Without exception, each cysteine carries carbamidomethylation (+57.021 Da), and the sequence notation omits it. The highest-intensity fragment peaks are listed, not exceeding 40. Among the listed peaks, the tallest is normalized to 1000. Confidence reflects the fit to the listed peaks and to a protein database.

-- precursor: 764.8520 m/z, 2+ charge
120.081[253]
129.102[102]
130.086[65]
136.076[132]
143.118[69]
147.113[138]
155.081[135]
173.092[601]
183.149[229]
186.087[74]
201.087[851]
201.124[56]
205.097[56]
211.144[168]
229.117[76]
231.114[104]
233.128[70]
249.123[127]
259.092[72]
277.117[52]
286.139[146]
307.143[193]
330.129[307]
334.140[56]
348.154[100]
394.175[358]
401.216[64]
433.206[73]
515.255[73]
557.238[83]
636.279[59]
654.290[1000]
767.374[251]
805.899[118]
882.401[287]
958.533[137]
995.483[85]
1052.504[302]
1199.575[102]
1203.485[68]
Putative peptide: AEEFGIDLPYSCK
Conf.: 99%
Also possible: -
Matched intensity: 88%
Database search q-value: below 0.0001
Order taken from the database: A1-E2
Ions assigned: {"y5": 654.290, "b2": 201.087, "a2": 173.092, "y3": 394.175, "b3": 330.129, "y9": 1052.504, "y7": 882.401, "F immonium": 120.081, "y6": 767.374, "int(LP-CO)": 183.149, "y2": 307.143, "int(LP)": 211.144, "int(GID)": 286.139, "y1": 147.113, "Y immonium": 136.076, "int(EF-CO)": 249.123, "y1-H2O": 129.102, "y10": 1199.575, "int(PYS)": 348.154, "y8": 995.483, "y4": 557.238, "int(ID)": 229.117, "int(FGID)": 433.206, "int(EE)": 259.092, "y1-NH3": 130.086, "y5-H2O": 636.279, "int(ID-CO)": 201.124, "int(FG)": 205.097, "int(EFG)": 334.140, "int(EF)": 277.117}

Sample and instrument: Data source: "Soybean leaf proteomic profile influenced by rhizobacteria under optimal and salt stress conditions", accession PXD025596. The sample analysed here came from Glycine max. Sample conditions: material: leaf; setting: growth chamber, vermiculite; time: 28 days after planting. Enzymatic digestion was performed using trypsin. Acquired on Q Exactive HF.